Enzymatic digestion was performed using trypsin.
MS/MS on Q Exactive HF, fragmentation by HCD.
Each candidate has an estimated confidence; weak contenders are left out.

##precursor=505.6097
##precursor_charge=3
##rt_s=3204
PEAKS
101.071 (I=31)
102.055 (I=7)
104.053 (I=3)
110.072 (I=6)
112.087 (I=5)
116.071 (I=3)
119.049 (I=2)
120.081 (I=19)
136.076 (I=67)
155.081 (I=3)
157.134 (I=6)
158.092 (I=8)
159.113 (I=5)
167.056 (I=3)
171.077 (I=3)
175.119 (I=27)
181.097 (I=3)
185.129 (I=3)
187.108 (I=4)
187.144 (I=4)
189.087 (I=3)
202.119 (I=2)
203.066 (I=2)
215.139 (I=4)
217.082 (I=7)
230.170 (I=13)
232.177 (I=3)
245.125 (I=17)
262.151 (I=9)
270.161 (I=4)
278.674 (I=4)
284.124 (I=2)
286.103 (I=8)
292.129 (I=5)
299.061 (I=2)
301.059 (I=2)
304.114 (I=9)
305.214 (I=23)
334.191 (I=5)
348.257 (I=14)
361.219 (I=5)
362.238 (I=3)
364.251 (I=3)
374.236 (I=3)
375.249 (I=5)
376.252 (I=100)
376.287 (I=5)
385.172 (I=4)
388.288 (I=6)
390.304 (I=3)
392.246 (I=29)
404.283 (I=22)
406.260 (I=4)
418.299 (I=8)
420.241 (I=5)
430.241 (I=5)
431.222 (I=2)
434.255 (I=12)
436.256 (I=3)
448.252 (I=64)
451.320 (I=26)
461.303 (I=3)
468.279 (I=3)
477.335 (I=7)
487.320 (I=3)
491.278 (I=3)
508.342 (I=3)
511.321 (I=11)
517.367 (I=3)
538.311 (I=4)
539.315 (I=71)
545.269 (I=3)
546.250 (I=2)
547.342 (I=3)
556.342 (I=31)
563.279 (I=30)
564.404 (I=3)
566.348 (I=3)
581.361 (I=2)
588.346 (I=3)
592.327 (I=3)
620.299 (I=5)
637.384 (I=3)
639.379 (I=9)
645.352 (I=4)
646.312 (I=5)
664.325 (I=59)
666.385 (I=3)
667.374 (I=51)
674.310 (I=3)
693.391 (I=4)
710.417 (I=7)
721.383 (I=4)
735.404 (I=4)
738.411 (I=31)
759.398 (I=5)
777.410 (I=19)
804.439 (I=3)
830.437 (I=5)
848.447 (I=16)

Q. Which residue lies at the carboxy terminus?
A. R, that is, arginine.

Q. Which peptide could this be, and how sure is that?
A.
1) [+304.2071]-AYQALTDSVSR | 99%

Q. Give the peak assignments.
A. 376.25 b1; 539.32 b2; 136.08 Imm-Y; 448.25 y4; 664.33 y6; 667.37 b3; 738.41 b4; 101.07 Imm-Q; 563.28 y5; 175.12 y1; 305.21 cleaved tag; 777.41 y7; 245.13 y2-17; 848.45 y8; 348.26 a1; 511.32 a2; 639.38 a3; 262.15 y2; 304.11 int(TDS); 286.10 int(TDS-18); 158.09 y1-17; 217.08 int(TD); 710.42 a4; 157.13 int(AL-28); 430.24 y4-18; 646.31 y6-18; 361.22 y3; 759.40 y7-18; 159.11 int(SV-28); 830.44 y8-18; 112.09 Imm-R-17; 292.13 int(YQ); 187.11 int(SV); 215.14 int(LT); 721.38 b4-17; 187.14 int(LT-28); 545.27 y5-18; 189.09 int(TD-28); 185.13 int(AL); 546.25 y5-17; 203.07 int(DS); 431.22 y4-17

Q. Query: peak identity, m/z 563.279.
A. Ion y5 is the peak at m/z 563.279: the last 5 residues (DSVSR), charge 1+.

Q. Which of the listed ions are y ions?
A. y1, y2, y3, y4, y5, y6, y7 and y8.

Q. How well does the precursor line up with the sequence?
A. Using the theoretical m/z of 505.6093, one obtains an error of +0.8 ppm.